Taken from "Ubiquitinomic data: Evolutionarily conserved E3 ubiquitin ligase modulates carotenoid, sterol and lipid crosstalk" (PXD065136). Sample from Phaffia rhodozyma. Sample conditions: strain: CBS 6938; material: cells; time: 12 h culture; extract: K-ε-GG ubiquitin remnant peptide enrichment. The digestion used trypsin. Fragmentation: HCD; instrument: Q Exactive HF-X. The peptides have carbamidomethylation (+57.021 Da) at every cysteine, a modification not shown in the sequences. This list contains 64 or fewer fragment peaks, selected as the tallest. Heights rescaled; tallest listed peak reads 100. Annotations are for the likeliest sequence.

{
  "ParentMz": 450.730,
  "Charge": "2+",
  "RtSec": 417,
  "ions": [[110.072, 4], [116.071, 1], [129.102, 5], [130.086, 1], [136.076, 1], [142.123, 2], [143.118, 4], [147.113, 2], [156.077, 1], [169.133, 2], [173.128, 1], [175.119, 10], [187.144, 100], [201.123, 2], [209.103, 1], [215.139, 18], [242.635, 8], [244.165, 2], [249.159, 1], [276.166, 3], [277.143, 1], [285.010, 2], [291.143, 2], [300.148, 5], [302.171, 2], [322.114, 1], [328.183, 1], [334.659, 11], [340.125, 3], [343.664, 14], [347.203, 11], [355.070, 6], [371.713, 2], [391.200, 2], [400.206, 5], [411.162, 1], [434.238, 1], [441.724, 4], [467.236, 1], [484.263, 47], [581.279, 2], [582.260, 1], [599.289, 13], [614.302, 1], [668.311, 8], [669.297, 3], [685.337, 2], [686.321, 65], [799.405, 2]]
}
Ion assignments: 110.072 H immonium, 173.128 int. LS-CO, 175.119 y1, 187.144 a2, 201.123 int. LS, 209.103 int. HA, 215.139 b2, 242.635 y4 2+, 276.166 y2, 291.143 y5-H2O 2+, 300.148 y5 2+, 302.171 b3, 322.114 int. SN[+0.9840]H-H2O, 334.659 y6-H2O 2+, 340.125 int. SN[+0.9840]H, 343.664 y6 2+, 347.203 y3, 391.200 y7-H2O 2+, 400.206 y7 2+, 411.162 int. SN[+0.9840]HA, 441.724 precursor-H2O 2+, 467.236 y4-NH3, 484.263 y4, 581.279 y5-H2O, 582.260 y5-NH3, 599.289 y5, 668.311 y6-H2O, 669.297 y6-NH3, 686.321 y6, 799.405 y7
Top candidate: TLSN[+0.9840]HATR (very high)
Modifications: deamidation on N4; Elemental formula: C36H61N13O14; Monoisotopic mass: 899.4461 Da; Intensity explained: 91%; Cleavages seen: 7 of 7; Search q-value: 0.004; Taxon: Phaffia rhodozyma; Measured neutral mass: 899.445 Da; Residues the ladder does not order: none